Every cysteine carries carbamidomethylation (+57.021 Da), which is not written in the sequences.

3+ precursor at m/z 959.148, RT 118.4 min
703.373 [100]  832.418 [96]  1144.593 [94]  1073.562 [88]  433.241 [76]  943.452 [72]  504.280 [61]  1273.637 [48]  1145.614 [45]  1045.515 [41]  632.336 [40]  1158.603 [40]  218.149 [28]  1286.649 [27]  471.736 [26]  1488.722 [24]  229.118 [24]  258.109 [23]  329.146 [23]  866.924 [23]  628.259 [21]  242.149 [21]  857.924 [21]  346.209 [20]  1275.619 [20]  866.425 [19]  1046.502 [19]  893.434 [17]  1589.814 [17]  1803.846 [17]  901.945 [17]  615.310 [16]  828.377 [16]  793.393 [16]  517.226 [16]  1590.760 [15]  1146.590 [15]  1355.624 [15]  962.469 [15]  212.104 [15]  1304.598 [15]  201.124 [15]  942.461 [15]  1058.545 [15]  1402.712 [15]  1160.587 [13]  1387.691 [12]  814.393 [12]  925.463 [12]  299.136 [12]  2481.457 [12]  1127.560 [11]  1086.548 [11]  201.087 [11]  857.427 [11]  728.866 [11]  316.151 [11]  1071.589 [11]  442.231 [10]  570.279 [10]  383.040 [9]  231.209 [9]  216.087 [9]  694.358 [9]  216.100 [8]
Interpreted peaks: 218.149 -> y2, 346.209 -> y3, 433.241 -> y4, 504.280 -> y5, 632.336 -> y6, 703.373 -> y7, 832.418 -> y8, 1073.562 -> y10, 1144.593 -> y11, 1273.637 -> y12, 1488.722 -> y14, 229.118 -> b2, 316.151 -> b3, 517.226 -> b5, 1045.515 -> b10, 1158.603 -> b11, 1286.649 -> b12, 1387.691 -> b13, 694.358 -> b13^2, 866.425 -> b16^2, 901.945 -> b17^2, 615.310 -> y6-NH3, 942.461 -> y9-H2O, 943.452 -> y9-NH3, 471.736 -> y9-H2O^2, 1127.560 -> y11-NH3, 628.259 -> b6-H2O, 828.377 -> b8-H2O, 728.866 -> b14-H2O^2, 793.393 -> b15-NH3^2, 857.427 -> b16-H2O^2, 893.434 -> b17-NH3^2, 201.124 -> a2, 201.087 -> internal-EA, 216.100 -> internal-SQ, 242.149 -> internal-IQ, 258.109 -> internal-QE, 329.146 -> internal-QEA, 442.231 -> internal-QEAI, 857.924 -> b16-H2O^2 iso1, 866.924 -> b16^2 iso1
Top hit: IDSNSESLKAIQTSQEAIQEAQASQAK
How sure: secure
Other contenders: none in contention
Mods: none
Elemental formula: C118H199N35O48
Theoretical neutral mass: 2874.4207 Da
Source protein: Uncharacterized protein SAV0385 (SAV0385, P60854)
Protein's organism: Staphylococcus aureus
Order not shown by the fragments: I1-D2, N4-S5, E6-A10, S14-Q15, I18-Q19, A26-K27

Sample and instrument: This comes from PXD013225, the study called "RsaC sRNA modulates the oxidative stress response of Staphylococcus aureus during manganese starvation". The sample comes from Staphylococcus aureus. The study examines how the atypical small RNA RsaC of Staphylococcus aureus controls the oxidative stress response, manganese import and nutritional immunity. Label-free proteomics compared cytoplasmic proteins of tested strains grown for 6 h in BHI or in manganese-depleted (chelex-treated) BHI with or without added MnCl2. Sample details: material: cytoplasmic proteins; method: label-free nanoLC-MS/MS. The sample was digested using trypsin.